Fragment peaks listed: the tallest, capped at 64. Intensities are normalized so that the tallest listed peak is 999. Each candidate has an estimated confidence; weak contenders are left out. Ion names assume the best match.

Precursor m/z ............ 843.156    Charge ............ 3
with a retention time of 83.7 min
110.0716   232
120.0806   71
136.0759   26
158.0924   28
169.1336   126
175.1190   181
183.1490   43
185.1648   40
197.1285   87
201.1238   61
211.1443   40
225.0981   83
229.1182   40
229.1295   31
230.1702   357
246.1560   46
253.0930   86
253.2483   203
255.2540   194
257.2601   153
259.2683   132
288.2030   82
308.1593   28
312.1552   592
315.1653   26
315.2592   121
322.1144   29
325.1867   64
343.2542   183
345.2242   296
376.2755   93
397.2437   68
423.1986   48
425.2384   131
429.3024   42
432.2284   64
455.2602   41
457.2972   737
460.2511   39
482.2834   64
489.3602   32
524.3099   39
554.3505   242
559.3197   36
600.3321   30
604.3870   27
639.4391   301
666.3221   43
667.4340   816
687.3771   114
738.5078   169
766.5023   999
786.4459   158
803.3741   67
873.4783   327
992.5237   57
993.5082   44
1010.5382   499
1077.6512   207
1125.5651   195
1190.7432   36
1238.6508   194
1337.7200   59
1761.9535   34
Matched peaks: 175.12 y1 | 246.16 y2 | 345.22 y3 | 460.25 y4 | 559.32 y5 | 687.38 y6 | 786.45 y7 | 873.48 y8 | 1010.54 y9 | 1125.57 y10 | 1238.65 y11 | 1337.72 y12 | 1761.95 y16 | 343.25 b1 | 457.30 b2 | 554.35 b3 | 667.43 b4 | 766.50 b5 | 1077.65 b8 | 1190.74 b9 | 158.09 y1-NH3 | 229.13 y2-NH3 | 992.52 y9-H2O | 993.51 y9-NH3 | 315.26 a1 | 429.30 a2 | 639.44 a4 | 738.51 a5 | 169.13 internal VP-CO | 183.15 internal PL-CO | 197.13 internal VP | 201.12 internal DL-CO | 211.14 internal PL | 225.10 internal HS | 229.12 internal DL | 253.09 internal DH | 312.16 internal PVD | 315.17 internal SVQ | 325.19 internal NPL | 425.24 internal PVDL | 524.31 internal PVDLV | 110.07 imm H | 230.17 tag ion
Plausible peptides:
1. [+229.1629]-INPLVPVDLVIDHSVQVDVAR (0.99)
Elemental formula: C111[13C]4H192N29[15N]O33 | Calculated monoisotopic mass: 2526.4373 Da | Share of listed intensity explained: 84% | Bonds covered: 18 of 20 | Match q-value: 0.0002 | Source protein: Aconitate hydratase (KIW84_024425, A0A9D4YK54) | Position in protein: 119-139 | Species: Pisum sativum | Order not fixed by the main ion series: P6-D8

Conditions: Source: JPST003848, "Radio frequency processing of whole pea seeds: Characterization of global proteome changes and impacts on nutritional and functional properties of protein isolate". Sample from Lathyrus oleraceus subsp. oleraceus. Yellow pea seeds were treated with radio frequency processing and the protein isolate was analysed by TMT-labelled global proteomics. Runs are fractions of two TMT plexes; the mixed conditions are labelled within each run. Protein isolate from pea seeds, TMT labelling, fractionation into 8 fractions per plex, LC-MS/MS on Q Exactive. Peptides were produced with trypsin as the protease. Acquisition was done on Q Exactive.